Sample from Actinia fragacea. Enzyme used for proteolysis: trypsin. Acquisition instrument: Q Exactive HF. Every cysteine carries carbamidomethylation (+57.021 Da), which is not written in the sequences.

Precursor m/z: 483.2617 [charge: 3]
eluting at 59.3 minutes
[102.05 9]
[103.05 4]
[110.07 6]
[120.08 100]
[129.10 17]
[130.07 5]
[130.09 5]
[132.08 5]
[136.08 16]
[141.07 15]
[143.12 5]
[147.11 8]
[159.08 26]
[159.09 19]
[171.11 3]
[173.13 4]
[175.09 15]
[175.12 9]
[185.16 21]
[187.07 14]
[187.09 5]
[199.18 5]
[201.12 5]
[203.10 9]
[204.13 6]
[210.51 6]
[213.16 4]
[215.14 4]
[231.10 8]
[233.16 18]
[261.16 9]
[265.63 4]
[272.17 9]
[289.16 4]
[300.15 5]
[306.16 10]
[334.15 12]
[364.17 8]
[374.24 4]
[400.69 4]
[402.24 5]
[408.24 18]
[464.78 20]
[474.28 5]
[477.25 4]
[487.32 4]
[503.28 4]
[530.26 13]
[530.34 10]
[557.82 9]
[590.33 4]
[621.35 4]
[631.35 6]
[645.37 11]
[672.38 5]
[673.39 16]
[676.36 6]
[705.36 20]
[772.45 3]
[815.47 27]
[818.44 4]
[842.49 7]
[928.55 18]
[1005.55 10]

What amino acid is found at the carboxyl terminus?
R, that is, arginine.

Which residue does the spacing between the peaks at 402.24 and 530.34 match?
The peaks are 128.10 apart, matching lysine (K) with residue mass 128.09.

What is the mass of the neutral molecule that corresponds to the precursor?
In daltons, 1446.763, from (m/z − 1.00728) × 3.

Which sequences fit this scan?
GEFWLGLDKINR (prob. 0.99)

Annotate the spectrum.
{"y1": 175.12, "y2": 289.16, "y3": 402.24, "y4": 530.34, "y5": 645.37, "y7": 815.47, "y7^2": 408.24, "y8": 928.55, "y8^2": 464.78, "y9^2": 557.82, "y10^2": 631.35, "b2": 187.07, "a2": 159.08, "int(LG-28)": 143.12, "int(LG)": 171.11, "int(FW-28)": 306.16, "int(FW)": 334.15, "Imm-E": 102.05, "Imm-F": 120.08, "Imm-W": 159.09}

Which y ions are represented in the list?
y1, y2, y3, y4, y5, y7, y8, y9 and y10.

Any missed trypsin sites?
1 left uncut: after K9.